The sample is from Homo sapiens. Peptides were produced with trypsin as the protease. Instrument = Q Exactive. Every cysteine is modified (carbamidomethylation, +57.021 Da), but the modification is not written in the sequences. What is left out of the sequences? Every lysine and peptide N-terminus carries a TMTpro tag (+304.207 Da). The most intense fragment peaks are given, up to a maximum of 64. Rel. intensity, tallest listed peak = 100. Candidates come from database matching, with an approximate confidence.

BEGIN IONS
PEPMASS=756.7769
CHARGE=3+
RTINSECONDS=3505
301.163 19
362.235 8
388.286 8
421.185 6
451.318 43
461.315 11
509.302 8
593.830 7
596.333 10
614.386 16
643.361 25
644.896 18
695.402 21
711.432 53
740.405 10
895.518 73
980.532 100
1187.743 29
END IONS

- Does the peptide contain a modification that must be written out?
  Modifications to report: none.

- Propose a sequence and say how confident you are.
  GFSVVADTPELQRIK
Confidence in the match: 99%

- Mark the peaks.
  362.24 b1, 451.32 y1, 509.30 b2, 596.33 b3, 644.90 y8²⁺, 695.40 b4, 980.53 b7, 1187.74 y7

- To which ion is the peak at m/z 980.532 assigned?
  m/z 980.532 corresponds to b7, i.e. the first 7 residues (GFSVVAD), charge 1+.

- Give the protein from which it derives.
  LIM and SH3 domain protein 1 (LASP1, Q14847), residues 97 to 111.

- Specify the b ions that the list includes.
  b1, b2, b3, b4 and b7.

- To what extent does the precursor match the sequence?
  The mass error is -2.0 ppm, as the calculated m/z is 756.7784.